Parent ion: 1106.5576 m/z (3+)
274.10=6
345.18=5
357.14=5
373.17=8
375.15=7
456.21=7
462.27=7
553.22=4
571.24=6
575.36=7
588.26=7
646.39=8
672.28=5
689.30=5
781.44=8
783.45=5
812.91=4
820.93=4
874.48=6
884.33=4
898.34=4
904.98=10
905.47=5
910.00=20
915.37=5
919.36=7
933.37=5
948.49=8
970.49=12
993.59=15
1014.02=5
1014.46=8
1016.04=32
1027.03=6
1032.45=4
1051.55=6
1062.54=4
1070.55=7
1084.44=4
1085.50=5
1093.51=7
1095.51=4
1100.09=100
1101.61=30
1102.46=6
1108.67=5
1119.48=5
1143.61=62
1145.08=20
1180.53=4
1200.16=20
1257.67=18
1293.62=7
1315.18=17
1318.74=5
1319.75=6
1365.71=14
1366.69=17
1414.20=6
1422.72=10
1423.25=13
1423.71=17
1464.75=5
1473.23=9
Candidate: VSGETNTDDLSPAPDAWSRPDIPLHALAMLK - confident
Calculated mass: 3316.6398 Da; Backbone bonds with an ion: 19 of 30; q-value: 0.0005; Measured neutral mass: 3316.651 Da; Residues whose order the peaks leave open: V1-E4, P14-D15, S18-R19, P20-I22, P23-L24, A28-K31
Interpreted peaks: 462.27 = y4 | 575.36 = y5 | 646.39 = y6 | 783.45 = y7 | 993.59 = y9 | 1318.74 = y12 | 781.44 = y14++ | 874.48 = y15++ | 910.00 = y16++ | 1016.04 = y18++ | 1051.55 = y19++ | 1100.09 = y20++ | 1143.61 = y21++ | 1200.16 = y22++ | 1257.67 = y23++ | 1315.18 = y24++ | 1365.71 = y25++ | 1422.72 = y26++ | 1473.23 = y27++ | 373.17 = b4 | 588.26 = b6 | 689.30 = b7 | 919.36 = b9 | 1032.45 = b10 | 1119.48 = b11 | 1414.20 = y26-NH3++ | 1464.75 = y27-NH3++ | 456.21 = b5-H2O | 571.24 = b6-NH3 | 672.28 = b7-NH3 | 1102.46 = b11-NH3 | 345.18 = a4 | 274.10 = SGE internal | 375.15 = SGET internal | 1319.75 = y12 13C

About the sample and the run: Cells grown in liquid culture; proteins loaded on SP3 beads, reduced, alkylated and trypsin-digested; peptides analysed by shotgun LC-MS/MS on a Q Exactive HF. Sample details: organism: unclassified Chromatiaceae bacterium; strain: isolate SS13; material: cells. The protease used was trypsin. What were the spectra measured on? Q Exactive HF.